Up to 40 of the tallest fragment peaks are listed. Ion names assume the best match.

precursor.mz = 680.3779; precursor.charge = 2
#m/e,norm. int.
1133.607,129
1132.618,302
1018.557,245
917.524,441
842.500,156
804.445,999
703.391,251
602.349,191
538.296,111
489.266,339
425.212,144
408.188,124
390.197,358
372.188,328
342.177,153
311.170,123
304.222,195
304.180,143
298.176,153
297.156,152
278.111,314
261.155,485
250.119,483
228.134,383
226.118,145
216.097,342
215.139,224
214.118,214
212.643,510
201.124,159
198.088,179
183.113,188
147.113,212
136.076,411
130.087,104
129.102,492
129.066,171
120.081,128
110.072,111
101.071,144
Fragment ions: y1 at 147.113, y2 at 261.155, y3 at 390.197, y4 at 489.266, y5 at 602.349, y6 at 703.391, y7 at 804.445, y8 at 917.524, y10 at 1132.618, b2 at 129.066, b3 at 228.134, b4 at 342.177, y1-H2O at 129.102, y1-NH3 at 130.087, y3-H2O at 372.188, b5-H2O at 425.212, b6-H2O at 538.296, a2 at 101.071, int(NT-H2O) at 198.088, int(VN) at 214.118, int(TI) at 215.139, int(NT) at 216.097
ID: AGVNTITTLVENK (confidence 99%)
Formula: C58H102N16O21; Monoisotopic mass: 1358.7405 Da; Mass error: +0.5 ppm; Neutral mass: 1358.741 Da

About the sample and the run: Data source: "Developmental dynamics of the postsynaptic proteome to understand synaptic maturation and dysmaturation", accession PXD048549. The study's record names Callithrix jacchus and Mus musculus. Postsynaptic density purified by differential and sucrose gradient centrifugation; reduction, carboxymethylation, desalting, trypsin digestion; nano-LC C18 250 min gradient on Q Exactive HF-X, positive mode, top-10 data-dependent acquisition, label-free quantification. For digestion, trypsin was used. The mass spectrometer used was Q Exactive HF-X, with HCD as the fragmentation method.